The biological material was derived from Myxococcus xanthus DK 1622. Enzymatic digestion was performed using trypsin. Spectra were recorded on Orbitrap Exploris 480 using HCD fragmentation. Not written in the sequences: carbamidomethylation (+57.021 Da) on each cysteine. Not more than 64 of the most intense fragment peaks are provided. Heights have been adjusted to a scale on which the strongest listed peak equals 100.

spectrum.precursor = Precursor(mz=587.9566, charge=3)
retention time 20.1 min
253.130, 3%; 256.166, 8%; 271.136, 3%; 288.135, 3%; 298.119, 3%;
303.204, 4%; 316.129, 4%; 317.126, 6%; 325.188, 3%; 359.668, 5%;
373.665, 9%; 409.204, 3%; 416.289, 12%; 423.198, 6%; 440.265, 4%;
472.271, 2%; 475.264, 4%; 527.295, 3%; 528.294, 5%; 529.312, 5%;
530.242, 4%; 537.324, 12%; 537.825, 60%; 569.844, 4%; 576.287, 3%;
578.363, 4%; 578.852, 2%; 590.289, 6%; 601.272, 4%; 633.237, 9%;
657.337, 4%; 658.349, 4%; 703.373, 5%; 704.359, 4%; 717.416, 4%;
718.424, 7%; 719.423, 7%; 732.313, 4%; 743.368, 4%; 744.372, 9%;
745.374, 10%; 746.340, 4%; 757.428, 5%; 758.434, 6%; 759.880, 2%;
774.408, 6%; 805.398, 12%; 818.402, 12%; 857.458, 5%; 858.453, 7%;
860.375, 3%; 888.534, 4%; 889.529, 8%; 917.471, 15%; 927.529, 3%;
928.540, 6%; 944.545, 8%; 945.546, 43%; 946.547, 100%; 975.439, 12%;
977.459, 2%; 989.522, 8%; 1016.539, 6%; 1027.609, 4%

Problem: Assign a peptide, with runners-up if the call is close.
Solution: DQHN[Deamidated]HIVVDLDNVSR, 90%

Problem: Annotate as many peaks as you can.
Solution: y8 917.47, y7 818.40, b5 633.24, b6(2+) 373.67, b7(2+) 423.20, y9 1016.54, y5 590.29, b5(2+) 317.13, y6 703.37, b9(2+) 530.24, y4 475.26, y13(2+) 759.88

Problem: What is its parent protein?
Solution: diguanylate cyclase (MXAN_1525, Q1DC46), residues 111 to 125.

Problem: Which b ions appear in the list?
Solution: b5, b6, b7 and b9.

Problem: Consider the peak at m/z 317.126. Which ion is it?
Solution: The signal at m/z 317.126 is annotated b5(2+): the first 5 residues (DQHNH), charge 2+.